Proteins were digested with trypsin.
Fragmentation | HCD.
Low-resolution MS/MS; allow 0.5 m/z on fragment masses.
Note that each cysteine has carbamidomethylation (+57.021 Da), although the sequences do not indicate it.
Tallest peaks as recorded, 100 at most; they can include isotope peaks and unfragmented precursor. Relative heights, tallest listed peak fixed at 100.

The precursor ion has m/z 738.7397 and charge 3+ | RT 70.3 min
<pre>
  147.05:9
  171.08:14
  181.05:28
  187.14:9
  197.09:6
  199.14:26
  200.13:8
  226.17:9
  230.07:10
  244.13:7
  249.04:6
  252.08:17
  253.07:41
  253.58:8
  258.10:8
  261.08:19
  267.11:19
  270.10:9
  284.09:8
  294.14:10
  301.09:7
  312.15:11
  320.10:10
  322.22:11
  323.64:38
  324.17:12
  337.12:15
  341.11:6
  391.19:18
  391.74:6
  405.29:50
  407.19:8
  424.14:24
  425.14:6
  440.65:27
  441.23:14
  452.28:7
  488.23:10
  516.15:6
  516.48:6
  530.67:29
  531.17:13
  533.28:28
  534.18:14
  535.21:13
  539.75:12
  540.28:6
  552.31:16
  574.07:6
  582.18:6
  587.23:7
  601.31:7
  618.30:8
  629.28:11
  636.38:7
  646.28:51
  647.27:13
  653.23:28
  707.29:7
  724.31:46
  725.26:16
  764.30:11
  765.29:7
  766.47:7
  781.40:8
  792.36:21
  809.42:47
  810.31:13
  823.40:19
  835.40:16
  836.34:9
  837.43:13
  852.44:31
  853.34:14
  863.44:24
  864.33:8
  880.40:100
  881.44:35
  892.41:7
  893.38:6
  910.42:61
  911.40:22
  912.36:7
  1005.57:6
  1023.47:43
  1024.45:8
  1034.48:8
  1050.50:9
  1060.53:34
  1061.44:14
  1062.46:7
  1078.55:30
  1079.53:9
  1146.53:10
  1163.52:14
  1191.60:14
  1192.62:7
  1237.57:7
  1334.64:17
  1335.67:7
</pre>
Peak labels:
ion	m/z
y1	147.05
y2-NH3	244.13
y2	261.08
b4++	267.11
b2-NH3	320.10
b5++	323.64
b2	337.12
b6++	405.29
y3	424.14
y3 13C	425.14
b7++	440.65
b4-NH3	516.15
b4	533.28
b9++	539.75
y4	552.31
b10-H2O++	587.23
a5	618.30
b5-NH3	629.28
b5	646.28
b5 13C	647.27
y5	653.23
y6-NH3	707.29
y6	724.31
y6 13C	725.26
b14++ or a6	781.40
b6-NH3	792.36
b6	809.42
b6 13C	810.31
y7	823.40
a7	852.44
b7-NH3	863.44
b7-NH3 13C	864.33
b7	880.40
b7 13C	881.44
y8-H2O	892.41
y8	910.42
y8 13C	911.40
y9-H2O	1005.57
y9	1023.47
y9 13C	1024.45
b18++	1034.48
b9-H2O	1060.53
b9-H2O 13C	1061.44
b9	1078.55
b9 13C	1079.53
b10	1191.60
b10 13C	1192.62
y11	1237.57
y12	1334.64
y12 13C	1335.67
Leading candidate: (+43.01)-RHPVLYAPTILSVATQYNK
Confidence: probable
Modifications: carbamylation on the N-terminus | Formula: C101H160N28O28 | Mass error: +0.7 ppm | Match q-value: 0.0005 | Measured neutral mass: 2213.197 Da | Order not fixed by the main ion series: R1-H2, P3-V4